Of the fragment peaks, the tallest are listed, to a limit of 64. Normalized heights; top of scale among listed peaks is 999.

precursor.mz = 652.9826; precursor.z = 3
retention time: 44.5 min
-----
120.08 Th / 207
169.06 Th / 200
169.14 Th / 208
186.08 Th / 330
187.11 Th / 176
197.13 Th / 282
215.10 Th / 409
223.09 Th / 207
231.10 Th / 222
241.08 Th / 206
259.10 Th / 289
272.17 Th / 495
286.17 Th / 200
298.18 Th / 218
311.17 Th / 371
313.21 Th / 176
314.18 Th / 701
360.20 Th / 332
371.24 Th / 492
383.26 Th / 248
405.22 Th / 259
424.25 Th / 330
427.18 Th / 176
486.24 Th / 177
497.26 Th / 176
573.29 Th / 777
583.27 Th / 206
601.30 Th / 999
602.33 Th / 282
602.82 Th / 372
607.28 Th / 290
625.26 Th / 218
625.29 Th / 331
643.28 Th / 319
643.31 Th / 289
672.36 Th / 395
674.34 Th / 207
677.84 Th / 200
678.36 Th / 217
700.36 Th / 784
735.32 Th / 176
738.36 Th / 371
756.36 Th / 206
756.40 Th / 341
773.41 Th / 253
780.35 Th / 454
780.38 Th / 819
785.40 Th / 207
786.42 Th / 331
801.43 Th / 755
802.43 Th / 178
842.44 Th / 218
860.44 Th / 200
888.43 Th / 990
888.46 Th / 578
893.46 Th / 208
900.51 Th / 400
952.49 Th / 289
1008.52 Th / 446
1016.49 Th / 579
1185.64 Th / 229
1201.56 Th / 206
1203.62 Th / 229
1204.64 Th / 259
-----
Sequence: EESPSLIGQQS[Formyl]TVSDVPR [80%]
Labelled peaks: 601.30: y11^2+ | 573.29: y5 | 1016.49: y9 | 888.46: y8 | 272.17: y2 | 371.24: y3 | 672.36: y6 | 738.36: b7-18 | 756.40: y7-17 | 625.29: b6-18 | 643.31: b6 | 773.41: y7 | 231.10: a2 | 241.08: b2-18 | 1201.56: y11

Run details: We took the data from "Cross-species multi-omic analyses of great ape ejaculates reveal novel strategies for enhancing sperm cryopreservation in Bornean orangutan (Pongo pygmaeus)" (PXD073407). The study covers Pan troglodytes and Pongo pygmaeus. Recorded for this sample: material: seminal plasma. Digestion: trypsin. What were the spectra measured on? Orbitrap Fusion.